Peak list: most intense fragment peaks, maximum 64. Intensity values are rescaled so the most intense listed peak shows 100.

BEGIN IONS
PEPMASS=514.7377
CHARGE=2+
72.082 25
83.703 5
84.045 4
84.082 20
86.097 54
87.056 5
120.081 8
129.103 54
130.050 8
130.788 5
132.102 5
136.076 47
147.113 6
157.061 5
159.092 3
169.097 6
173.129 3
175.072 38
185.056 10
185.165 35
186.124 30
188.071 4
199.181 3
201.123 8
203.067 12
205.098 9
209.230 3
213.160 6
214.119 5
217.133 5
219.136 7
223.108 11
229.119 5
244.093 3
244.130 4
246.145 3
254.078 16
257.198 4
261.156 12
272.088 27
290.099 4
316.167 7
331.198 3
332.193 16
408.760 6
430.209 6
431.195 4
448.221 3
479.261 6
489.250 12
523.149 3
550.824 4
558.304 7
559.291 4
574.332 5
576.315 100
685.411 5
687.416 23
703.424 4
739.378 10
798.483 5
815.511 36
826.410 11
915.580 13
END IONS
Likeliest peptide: DSSYPFANK
Reliability: 99%
Other contenders: none in contention
Formula: C46H65N11O16 | Mass error: -0.2 ppm | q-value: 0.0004 | From protein: Zinc finger MYM-type protein 4 (ZMYM4, Q5VZL5) | Residues: 224-232 | Stretches of unproven order: D1-S2
Ions assigned:
imm K-NH3	84.08
imm N	87.06
imm F	120.08
y1-H2O	129.10
imm Y	136.08
y1	147.11
a2	175.07
b2-H2O	185.06
b2	203.07
y2-NH3	244.13
y2	261.16
b3-H2O	272.09
b3	290.10
int. PFA	316.17
y3	332.19
int. PFAN	430.21
y8-H2O(2+)	448.22
y4	479.26
y5-NH3	559.29
y5	576.32
y6	739.38
y7	826.41

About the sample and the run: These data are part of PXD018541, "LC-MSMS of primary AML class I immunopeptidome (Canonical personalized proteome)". The sample comes from Homo sapiens. Sample details: material: leukemic blasts; clinical group: acute myeloid leukemia; extract: MHC class I peptides. Protease: none. The peptides were measured on Q Exactive HF.